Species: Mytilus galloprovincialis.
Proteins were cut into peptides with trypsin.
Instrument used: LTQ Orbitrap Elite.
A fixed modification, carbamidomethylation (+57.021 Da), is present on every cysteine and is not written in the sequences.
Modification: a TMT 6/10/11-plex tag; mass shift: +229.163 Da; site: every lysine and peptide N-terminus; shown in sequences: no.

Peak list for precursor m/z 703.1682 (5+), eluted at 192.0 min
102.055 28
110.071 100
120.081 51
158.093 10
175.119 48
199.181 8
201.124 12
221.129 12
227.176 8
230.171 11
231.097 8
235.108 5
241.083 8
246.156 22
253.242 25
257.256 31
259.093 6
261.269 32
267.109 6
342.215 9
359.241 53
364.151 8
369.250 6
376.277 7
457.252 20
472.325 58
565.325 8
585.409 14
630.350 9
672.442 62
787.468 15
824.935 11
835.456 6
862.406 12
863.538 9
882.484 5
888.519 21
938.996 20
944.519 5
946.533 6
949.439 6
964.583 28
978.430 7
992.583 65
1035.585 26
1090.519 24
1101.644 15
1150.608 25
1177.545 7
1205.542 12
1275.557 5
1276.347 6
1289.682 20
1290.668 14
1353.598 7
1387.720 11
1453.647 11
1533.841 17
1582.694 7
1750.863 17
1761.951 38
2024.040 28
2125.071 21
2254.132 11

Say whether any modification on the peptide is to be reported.
No modification to report.

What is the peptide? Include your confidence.
KFEEHEETFDLDNIRDFTDSLILAR
Conf.: almost certain, 99%
Not ruled out: -

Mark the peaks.
imm. H (110.07), b4 (992.58), y6 (672.44), y4 (472.33), y3 (359.24), imm. F (120.08), y1 (175.12), y15 (1761.95), imm. E (102.06), y17 (2024.04), a4 (964.58), y9 (1035.59), y10 (1150.61), y2 (246.16), y8 (888.52), y11-NH3 (1289.68), y16^2 (939.00), y13 (1533.84), b10 (1750.86), y7 (787.47), y5 (585.41), SL internal (201.12), y14^2 (824.94), y19 (2254.13), b7 (1387.72), cleaved tag (230.17), y1-NH3 (158.09), y3-NH3 (342.22), b3 (863.54), b5^2 (565.33), ET internal (231.10), LI internal (227.18), TFD internal (364.15), EE-H2O internal (241.08), LI-CO internal (199.18), EE internal (259.09), EH internal (267.11)